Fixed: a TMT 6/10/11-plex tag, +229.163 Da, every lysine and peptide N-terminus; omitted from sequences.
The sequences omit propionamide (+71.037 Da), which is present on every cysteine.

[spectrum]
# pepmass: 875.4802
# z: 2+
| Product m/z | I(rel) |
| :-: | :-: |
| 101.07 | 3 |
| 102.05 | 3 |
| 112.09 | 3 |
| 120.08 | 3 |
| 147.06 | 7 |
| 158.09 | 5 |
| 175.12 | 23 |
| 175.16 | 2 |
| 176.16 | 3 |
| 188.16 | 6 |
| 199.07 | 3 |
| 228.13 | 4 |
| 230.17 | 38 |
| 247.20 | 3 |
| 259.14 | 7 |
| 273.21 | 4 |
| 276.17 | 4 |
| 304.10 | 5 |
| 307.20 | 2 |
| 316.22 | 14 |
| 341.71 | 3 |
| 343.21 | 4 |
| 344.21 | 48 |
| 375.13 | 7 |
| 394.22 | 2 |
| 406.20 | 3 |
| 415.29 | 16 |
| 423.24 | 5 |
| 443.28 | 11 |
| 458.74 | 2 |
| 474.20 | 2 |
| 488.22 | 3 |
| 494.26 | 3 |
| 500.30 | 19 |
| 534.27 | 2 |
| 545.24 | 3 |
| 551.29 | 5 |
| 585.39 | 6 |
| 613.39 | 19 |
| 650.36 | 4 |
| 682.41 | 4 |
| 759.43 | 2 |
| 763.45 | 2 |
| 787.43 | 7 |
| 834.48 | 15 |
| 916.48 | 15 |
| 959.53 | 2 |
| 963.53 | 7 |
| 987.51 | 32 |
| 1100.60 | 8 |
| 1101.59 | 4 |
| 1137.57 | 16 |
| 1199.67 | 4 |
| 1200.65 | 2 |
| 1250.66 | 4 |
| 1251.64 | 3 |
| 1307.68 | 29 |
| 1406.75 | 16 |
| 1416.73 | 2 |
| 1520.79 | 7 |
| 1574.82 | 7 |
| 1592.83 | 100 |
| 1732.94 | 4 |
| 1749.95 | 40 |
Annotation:
175.12 → y1 +R
276.17 → y2 +T
423.24 → y3 +F
551.29 → y4 +Q
650.36 → y5 +V
763.45 → y6 +I
834.48 → y7 +A
963.53 → y8 +E
1137.57 → y9 +C
1250.66 → y10 +L
1307.68 → y11 +G
1406.75 → y12 +V
344.21 → b1 +N
443.28 → b2 +V
500.30 → b3 +G
613.39 → b4 +L
787.43 → b5 +C
916.48 → b6 +E
987.51 → b7 +A
1100.60 → b8 +I
1199.67 → b9 +V
158.09 → y1-NH3
259.14 → y2-NH3
316.22 → a1
415.29 → a2
585.39 → a4
759.43 → a5
1749.95 → precursor
228.13 → int(VQ)
304.10 → int(CE)
375.13 → int(CEA)
488.22 → int(LCEA)
101.07 → Imm-Q
102.05 → Imm-E
112.09 → Imm-R-NH3
120.08 → Imm-F
230.17 → cleaved tag
Leading candidate: NVGLCEAIVQFTR
Match probability: 0.99
Molecular formula: C74[13C]4H129N20[15N]O22S; Theoretical neutral mass: 1748.9446 Da; Mass error: +0.7 ppm; Cleavages seen: 12 of 12; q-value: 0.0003; Source protein: Vacuolar fusion protein CCZ1 homolog (Ccz1, Q8C1Y8); Protein's organism: Mus musculus; Measured neutral mass: 1748.946 Da; Stretches of unproven order: none

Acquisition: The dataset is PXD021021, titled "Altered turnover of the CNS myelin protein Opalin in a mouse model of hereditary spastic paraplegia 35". The biological source of the sample is Mus musculus. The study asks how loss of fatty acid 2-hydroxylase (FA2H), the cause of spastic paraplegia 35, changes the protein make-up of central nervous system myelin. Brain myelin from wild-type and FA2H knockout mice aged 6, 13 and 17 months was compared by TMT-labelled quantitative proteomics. Recorded for this sample: material: brain myelin; mixed conditions: wild type and FA2H knockout at 6, 13 and 17 months. The proteins had been digested by trypsin. MS instrument: LTQ Orbitrap Velos. Fragments with a clear isotope pattern were recalculated as singly charged ions.